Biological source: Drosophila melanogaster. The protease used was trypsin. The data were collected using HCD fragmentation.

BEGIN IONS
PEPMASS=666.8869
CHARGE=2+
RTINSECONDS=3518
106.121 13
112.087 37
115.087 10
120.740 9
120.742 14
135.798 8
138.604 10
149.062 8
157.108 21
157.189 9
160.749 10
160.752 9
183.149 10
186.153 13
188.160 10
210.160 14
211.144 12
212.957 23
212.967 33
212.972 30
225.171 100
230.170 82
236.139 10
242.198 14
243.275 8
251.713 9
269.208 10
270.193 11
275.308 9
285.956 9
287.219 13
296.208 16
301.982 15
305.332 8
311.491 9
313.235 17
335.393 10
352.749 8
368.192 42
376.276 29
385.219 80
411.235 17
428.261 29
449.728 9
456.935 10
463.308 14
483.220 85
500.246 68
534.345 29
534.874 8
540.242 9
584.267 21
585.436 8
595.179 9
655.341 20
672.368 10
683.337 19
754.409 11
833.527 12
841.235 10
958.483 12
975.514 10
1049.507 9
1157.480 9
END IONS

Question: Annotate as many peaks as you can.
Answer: 376.276 = y1 +K(tmt), 463.308 = y2 +S, 534.345 = y3 +A, 833.527 = y6 +TVV, 270.193 = b2 +RL, 385.219 = b3 +D, 500.246 = b4 +D, 368.192 = b3-NH3, 483.220 = b4-NH3, 584.267 = b5-NH3, 683.337 = b6-NH3, 242.198 = a2, 112.087 = Imm-R-NH3, 230.170 = cleaved tag

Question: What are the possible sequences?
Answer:
* RLDDTVVASK(tmt) (99%)